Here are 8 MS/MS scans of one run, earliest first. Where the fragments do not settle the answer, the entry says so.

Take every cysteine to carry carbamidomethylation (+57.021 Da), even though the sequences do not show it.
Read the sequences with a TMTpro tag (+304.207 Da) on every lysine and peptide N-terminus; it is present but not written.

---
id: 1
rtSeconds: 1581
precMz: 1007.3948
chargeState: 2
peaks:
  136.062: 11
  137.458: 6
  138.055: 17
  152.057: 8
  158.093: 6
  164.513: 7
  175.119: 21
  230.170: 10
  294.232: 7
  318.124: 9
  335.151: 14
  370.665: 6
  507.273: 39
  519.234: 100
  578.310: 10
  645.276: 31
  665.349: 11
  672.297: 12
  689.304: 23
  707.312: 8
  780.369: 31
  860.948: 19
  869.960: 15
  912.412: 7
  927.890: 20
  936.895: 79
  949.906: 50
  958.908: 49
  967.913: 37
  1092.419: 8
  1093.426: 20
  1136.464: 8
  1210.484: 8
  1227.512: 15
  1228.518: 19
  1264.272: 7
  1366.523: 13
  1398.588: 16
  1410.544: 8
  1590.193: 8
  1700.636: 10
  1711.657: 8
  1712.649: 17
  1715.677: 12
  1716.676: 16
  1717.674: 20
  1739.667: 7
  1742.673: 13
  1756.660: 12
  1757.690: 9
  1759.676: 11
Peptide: SDASDMNSDTS(ph)PSCR
Chance of being right: 0.95
Interpreted peaks:
519.234 y4
507.273 b2
780.369 b5
689.304 y6-H3PO4
175.119 y1
1228.518 b9 13C
1227.512 b9
335.151 y2
665.349 b4
578.310 b3
318.124 y2-NH3
1210.484 b9-NH3
158.093 y1-NH3

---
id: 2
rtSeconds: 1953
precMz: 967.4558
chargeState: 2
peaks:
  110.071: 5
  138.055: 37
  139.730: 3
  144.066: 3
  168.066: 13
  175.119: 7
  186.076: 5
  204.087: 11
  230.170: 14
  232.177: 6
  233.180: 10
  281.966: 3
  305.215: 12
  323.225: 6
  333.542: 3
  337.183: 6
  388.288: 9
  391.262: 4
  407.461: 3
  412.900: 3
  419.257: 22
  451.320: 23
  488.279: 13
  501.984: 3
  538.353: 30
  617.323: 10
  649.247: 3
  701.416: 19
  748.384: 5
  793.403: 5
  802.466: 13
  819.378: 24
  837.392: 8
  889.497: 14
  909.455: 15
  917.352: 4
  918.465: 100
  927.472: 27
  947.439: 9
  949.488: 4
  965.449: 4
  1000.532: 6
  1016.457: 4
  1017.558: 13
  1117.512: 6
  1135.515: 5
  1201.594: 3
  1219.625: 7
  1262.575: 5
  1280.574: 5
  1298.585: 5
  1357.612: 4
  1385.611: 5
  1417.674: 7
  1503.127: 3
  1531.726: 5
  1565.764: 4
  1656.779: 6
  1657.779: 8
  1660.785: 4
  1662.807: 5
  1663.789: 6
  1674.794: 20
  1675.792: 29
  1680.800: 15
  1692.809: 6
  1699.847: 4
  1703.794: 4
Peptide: NS(ph)ESDQSTYSK
Chance of being right: 0.95
Interpreted peaks:
918.465 p-H3PO4++
538.353 y2
819.378 b5-H3PO4
451.320 y1
419.257 b1
701.416 y3
889.497 y5
488.279 b2-H3PO4
802.466 y4
1017.558 y6
305.215 intact tag
617.323 b3-H3PO4
947.439 b6-H3PO4
1417.674 y10-H3PO4
1219.625 y8
1000.532 y6-NH3
1385.611 b10-H3PO4
1135.515 b8-H3PO4
1298.585 b9-H3PO4
917.352 b5
391.262 a1
1201.594 y8-H2O

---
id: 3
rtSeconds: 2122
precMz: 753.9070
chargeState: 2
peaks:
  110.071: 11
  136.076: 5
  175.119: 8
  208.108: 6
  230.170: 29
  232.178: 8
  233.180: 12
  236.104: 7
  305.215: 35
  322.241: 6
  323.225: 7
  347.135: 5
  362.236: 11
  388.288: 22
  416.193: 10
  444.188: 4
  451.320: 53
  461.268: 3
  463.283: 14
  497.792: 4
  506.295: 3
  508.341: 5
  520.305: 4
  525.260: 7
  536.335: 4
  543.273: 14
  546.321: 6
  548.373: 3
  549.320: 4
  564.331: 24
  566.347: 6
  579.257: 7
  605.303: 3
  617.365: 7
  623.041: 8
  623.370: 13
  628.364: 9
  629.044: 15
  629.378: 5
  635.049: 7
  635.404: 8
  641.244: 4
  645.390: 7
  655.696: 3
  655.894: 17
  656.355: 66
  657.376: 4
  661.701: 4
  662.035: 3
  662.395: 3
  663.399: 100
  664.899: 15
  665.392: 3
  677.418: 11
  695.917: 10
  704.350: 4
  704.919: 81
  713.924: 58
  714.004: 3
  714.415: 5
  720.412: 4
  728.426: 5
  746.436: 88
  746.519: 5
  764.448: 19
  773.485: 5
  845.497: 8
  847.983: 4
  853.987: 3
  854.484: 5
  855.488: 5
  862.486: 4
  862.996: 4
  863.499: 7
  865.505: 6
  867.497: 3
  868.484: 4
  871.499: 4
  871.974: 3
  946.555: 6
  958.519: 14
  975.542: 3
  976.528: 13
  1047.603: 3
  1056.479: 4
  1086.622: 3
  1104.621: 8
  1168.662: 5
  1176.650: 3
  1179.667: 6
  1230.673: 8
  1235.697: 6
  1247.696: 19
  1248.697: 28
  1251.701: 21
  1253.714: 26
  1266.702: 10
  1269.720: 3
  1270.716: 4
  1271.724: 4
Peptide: GTTVT(ph)PDK
Chance of being right: 0.85
Runners-up: GTT(ph)VTPDK (prob. 0.15)
Interpreted peaks under the best match:
663.399 b4
746.436 b5-H3PO4
704.919 p-H3PO4++
451.320 y1
305.215 intact tag
564.331 b3
958.519 b7-H3PO4
463.283 b2
362.236 b1
845.497 y5-H3PO4
635.404 a4
645.390 b4-H2O
946.555 y6-H3PO4
546.321 b3-H2O
566.347 y2
536.335 a3
549.320 y2-NH3
1047.603 y7-H3PO4

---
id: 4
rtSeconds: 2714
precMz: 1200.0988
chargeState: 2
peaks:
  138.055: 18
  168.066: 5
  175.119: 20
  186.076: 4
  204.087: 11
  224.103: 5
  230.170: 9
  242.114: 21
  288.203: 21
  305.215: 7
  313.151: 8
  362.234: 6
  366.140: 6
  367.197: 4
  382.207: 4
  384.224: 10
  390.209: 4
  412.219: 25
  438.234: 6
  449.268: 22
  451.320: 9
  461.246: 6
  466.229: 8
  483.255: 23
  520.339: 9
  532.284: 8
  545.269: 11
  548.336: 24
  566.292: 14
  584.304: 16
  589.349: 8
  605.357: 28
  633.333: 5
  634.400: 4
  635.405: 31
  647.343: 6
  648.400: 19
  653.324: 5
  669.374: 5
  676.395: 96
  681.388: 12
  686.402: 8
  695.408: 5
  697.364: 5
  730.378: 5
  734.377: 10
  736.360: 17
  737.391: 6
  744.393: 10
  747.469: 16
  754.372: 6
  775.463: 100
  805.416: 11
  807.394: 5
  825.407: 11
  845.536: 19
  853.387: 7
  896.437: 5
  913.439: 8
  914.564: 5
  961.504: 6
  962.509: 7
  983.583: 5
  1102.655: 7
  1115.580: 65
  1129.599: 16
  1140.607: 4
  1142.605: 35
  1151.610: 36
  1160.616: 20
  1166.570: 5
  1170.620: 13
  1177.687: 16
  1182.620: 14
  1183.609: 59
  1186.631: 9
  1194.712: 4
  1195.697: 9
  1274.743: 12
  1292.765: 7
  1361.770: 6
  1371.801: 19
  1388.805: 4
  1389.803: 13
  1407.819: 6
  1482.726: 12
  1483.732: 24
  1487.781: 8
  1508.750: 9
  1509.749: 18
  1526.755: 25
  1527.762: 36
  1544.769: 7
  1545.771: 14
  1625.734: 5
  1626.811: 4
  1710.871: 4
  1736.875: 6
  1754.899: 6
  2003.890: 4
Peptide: GSVGAVPSGTS(ph)PGGVATTAAAGSR
Chance of being right: 0.65
Runners-up: GSVGAVPS(ph)GTSPGGVATTAAAGSR (prob. 0.25); GSVGAVPSGT(ph)SPGGVATTAAAGSR (prob. 0.05)
Interpreted peaks under the best match:
775.463 b6
676.395 b5
1115.580 y13
1527.762 y18-H3PO4 13C
605.357 b4
1526.755 y18-H3PO4
548.336 b3
483.255 PGGVAT internal
449.268 b2
242.114 PSG internal
175.119 y1
648.400 a5
747.469 a6
805.416 y9
734.377 y8
1186.631 b11-H3PO4
520.339 a3
532.284 y6
962.509 y11 13C
305.215 intact tag
362.234 b1
961.504 y11
461.246 y5
633.333 y7
224.103 PSG-H2O internal
390.209 y4
382.207 PGGVA internal

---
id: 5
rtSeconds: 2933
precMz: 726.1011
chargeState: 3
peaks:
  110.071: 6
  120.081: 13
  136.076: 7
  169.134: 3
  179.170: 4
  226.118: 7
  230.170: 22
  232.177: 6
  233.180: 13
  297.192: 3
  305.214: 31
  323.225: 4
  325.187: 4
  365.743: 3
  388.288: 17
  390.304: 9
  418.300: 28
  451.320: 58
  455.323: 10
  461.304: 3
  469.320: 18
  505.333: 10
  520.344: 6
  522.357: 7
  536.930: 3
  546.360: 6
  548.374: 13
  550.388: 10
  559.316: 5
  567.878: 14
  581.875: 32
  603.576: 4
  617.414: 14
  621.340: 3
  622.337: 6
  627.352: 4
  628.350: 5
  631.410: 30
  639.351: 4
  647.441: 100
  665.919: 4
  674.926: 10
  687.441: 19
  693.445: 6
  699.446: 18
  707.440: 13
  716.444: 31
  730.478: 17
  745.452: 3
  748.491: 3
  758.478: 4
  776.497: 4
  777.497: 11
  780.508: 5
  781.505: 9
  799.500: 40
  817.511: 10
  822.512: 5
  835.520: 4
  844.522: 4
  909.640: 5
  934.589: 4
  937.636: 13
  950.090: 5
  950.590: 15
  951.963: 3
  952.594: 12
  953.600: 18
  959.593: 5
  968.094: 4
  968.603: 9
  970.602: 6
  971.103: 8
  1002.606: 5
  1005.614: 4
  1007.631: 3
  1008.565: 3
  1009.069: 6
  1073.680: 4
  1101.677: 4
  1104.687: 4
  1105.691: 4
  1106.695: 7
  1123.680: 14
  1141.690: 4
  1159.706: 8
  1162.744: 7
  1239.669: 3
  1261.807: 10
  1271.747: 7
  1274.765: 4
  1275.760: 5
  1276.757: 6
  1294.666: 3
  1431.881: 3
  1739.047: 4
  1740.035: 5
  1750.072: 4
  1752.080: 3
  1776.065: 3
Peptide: ISKPGAVST(ph)PVK
Chance of being right: 0.85
Runners-up: ISKPGAVS(ph)TPVK (prob. 0.15)
Interpreted peaks under the best match:
647.441 y3
451.320 y1
581.875 b6++
716.444 b9-H3PO4++
305.214 intact tag
631.410 b7++
418.300 b1
469.320 b3++
730.478 y4-H3PO4
937.636 b3
1261.807 b7
505.333 b2
550.388 y2
817.511 y5-H3PO4
674.926 b8++
390.304 a1
1162.744 b6
226.118 PGA internal
520.344 SK internal
693.445 p-H3PO4+++
546.360 b5++
909.640 a3
1141.690 y9-H3PO4
325.187 PGAV internal
665.919 b8-H2O++
1239.669 y9
365.743 y4-H3PO4++
1431.881 b9-H3PO4

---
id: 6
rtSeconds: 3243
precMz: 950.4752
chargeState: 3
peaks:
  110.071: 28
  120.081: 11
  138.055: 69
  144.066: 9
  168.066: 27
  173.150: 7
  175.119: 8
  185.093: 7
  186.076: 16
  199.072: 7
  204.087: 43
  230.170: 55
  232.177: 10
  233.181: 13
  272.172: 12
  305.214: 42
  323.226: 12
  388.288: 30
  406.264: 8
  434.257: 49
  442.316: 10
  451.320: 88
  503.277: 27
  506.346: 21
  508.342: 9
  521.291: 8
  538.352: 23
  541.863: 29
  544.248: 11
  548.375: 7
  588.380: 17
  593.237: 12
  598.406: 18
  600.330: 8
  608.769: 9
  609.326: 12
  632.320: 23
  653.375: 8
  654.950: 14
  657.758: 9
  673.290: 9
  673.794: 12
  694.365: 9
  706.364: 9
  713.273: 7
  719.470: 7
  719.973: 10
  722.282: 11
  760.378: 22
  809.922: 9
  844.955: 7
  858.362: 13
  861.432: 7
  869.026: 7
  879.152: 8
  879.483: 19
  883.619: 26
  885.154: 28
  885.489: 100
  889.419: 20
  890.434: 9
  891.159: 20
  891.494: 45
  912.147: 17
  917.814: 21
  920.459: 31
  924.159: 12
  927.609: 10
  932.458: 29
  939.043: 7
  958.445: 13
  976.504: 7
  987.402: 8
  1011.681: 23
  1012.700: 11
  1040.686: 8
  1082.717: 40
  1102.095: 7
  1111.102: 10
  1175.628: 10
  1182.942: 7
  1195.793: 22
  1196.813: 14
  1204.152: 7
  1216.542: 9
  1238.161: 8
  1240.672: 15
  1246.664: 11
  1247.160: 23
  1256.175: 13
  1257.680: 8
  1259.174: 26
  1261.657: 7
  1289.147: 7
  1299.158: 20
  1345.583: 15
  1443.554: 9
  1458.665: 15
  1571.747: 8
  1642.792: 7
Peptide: ES(ph)EQES(ph)EEEILAQKK
Chance of being right: 0.99
Interpreted peaks:
451.320 y1
434.257 b1
305.214 intact tag
1082.717 y4
541.863 y4++
503.277 b2-H3PO4
883.619 y2
632.320 b3-H3PO4
1011.681 y3
1195.793 y5
760.378 b4-H3PO4
917.814 p-H3PO4+++
506.346 y3++
889.419 b5-H3PO4
598.406 y5++
654.950 y6++
858.362 b4
719.973 y7++ 13C
442.316 y2++
1443.554 b9-H3PO4
987.402 b5
406.264 a1
719.470 y7++

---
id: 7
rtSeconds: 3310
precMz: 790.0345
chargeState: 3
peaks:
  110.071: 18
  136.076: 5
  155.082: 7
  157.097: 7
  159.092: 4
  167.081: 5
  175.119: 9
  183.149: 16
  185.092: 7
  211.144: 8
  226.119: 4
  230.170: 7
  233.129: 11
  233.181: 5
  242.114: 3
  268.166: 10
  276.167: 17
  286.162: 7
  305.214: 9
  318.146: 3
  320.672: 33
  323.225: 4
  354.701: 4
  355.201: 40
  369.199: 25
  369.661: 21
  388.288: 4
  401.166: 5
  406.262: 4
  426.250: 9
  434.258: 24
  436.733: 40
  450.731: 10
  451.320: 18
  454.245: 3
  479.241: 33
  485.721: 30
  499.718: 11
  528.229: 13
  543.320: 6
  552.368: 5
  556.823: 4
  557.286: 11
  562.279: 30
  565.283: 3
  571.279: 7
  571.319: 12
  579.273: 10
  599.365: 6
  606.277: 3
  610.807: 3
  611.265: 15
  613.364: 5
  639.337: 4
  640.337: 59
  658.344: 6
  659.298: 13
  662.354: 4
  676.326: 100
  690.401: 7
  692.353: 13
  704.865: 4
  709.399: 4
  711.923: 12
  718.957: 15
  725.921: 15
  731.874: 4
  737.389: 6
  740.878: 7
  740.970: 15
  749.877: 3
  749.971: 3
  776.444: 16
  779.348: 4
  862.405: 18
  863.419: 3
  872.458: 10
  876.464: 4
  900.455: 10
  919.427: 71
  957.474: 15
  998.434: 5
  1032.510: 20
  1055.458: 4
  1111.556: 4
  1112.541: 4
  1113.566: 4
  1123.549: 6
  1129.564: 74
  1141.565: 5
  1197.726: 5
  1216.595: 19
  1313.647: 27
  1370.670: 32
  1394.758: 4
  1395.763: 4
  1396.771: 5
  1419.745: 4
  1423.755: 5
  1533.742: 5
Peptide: EHS(ph)PYGPSPLGWPSSETR
Chance of being right: 0.99
Interpreted peaks:
676.326 y6
1129.564 y10
919.427 y8
640.337 b3-H3PO4
479.241 b6-H3PO4++
320.672 b3-H3PO4++
1370.670 y13
1313.647 y12
369.199 b4-H3PO4++
434.258 b1
369.661 b3++
1032.510 y9
1216.595 y11
862.405 y7
110.071 imm(H)
276.167 y2
183.149 PL-CO internal
957.474 b6-H3PO4
611.265 b8-H2O++
659.298 y6-NH3
528.229 b6++
571.319 b2
499.718 b5++
450.731 b5-H3PO4++
268.166 PLG internal
579.273 y5
900.455 b5-H3PO4
305.214 intact tag
175.119 y1
211.144 PL internal
571.279 b8-H3PO4++
155.082 GP internal
286.162 b2++
157.097 PS-CO internal
185.092 PS internal
543.320 a2
737.389 b4-H3PO4
167.081 PS-H2O internal
136.076 imm(Y)
1141.565 b8-H3PO4
1533.742 y14
401.166 PSSE internal
998.434 b5
1112.541 y10-NH3
704.865 b11-H3PO4++
1111.556 y10-H2O
406.262 a1
159.092 imm(W)
1055.458 b6
454.245 PLGW internal
318.146 PYG internal
565.283 y10++
242.114 GPS internal

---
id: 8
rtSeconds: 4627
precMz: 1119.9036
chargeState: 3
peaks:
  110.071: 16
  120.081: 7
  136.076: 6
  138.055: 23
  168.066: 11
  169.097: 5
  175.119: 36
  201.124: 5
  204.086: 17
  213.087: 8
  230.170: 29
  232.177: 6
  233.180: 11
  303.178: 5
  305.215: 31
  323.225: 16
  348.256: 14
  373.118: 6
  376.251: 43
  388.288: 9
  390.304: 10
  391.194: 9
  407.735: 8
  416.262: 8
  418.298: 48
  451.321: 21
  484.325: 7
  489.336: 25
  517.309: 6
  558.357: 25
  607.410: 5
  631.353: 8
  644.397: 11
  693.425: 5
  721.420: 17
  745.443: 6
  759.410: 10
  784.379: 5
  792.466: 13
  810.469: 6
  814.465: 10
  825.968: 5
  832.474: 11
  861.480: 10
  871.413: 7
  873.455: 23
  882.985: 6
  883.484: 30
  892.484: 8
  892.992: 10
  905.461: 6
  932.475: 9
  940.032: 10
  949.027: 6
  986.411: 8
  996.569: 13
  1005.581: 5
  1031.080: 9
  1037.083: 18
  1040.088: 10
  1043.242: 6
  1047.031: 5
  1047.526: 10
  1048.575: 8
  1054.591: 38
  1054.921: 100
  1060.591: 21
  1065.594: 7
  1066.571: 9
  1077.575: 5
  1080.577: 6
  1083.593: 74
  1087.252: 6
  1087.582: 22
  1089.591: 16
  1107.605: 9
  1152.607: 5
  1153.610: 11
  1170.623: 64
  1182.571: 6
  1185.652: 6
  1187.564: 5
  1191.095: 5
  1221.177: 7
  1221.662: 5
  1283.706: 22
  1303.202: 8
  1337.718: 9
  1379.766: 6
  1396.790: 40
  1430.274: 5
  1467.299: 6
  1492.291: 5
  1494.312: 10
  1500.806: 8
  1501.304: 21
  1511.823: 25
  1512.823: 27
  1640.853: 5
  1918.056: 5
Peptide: ALS(ph)YAS(ph)LDKEDLLSPINQNTLQR
Chance of being right: 0.99
Interpreted peaks:
1083.593 y9
1170.623 y10
376.251 b1
1396.790 y12
175.119 y1
305.215 intact tag
1512.823 y13 13C
1511.823 y13
489.336 b2
558.357 b3-H3PO4
873.455 y7
1283.706 y11
1087.582 p-H3PO4+++ 13C
1037.083 y15++
721.420 b4-H3PO4
348.256 a1
759.410 y6
1066.571 y9-NH3
932.475 b11-H3PO4++
631.353 y5
416.262 y3
1221.177 y19-H3PO4++
1185.652 y18-H3PO4++
517.309 y4
1087.252 p-H3PO4+++
1379.766 y12-NH3
136.076 imm(Y)
1187.564 b8-H3PO4
303.178 y2
1640.853 y14
1152.607 y10-H2O

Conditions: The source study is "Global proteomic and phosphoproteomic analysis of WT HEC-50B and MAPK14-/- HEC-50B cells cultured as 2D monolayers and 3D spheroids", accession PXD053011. The sample was prepared from Homo sapiens. Conditions of this sample: strain: HEC-50B; material: cells; time: 12 days culture; extract: phosphopeptides (Fe-NTA enrichment); mixed conditions: wild type and MAPK14 knockout, 2D monolayer and 3D spheroid; fraction: 2. Digestion was done with trypsin. Acquired on Orbitrap Exploris 480 with HCD.